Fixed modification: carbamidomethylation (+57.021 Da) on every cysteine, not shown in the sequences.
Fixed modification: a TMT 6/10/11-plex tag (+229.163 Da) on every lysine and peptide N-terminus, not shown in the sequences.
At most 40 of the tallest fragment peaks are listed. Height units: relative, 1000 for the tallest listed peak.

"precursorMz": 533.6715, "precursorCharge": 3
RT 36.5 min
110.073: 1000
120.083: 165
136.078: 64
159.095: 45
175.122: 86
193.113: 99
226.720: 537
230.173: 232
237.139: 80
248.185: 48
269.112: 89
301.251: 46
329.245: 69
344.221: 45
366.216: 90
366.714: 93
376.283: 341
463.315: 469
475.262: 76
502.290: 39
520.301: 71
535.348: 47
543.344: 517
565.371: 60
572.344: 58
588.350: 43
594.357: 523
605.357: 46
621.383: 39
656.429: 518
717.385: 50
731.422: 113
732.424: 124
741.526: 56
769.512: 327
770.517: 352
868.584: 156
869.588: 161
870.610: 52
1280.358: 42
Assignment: VVDLIVHMSK
Confidence in the match: 99%
Molecular formula: C67[13C]8H129N15[15N]2O18S
Calculated mass: 1597.9631 Da
Mass error: +18.5 ppm
Bonds covered: 8 of 9
Fragment assignments: 376.28 y1 | 463.32 y2 | 594.36 y3 | 731.42 y4 | 366.22 y4++ | 329.25 b1 | 543.34 b3 | 656.43 b4 | 769.51 b5 | 868.58 b6 | 301.25 a1 | 741.53 a5 | 237.14 VH internal | 269.11 HM internal | 110.07 immonium H | 230.17 intact tag | 869.59 b6 isotope

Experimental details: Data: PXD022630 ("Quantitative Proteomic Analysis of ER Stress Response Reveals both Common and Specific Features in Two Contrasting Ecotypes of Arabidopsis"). Sample: Arabidopsis thaliana. The sample: material: whole seedlings. The peptides result from digestion with trypsin. MS instrument: Q Exactive | fragmentation: HCD.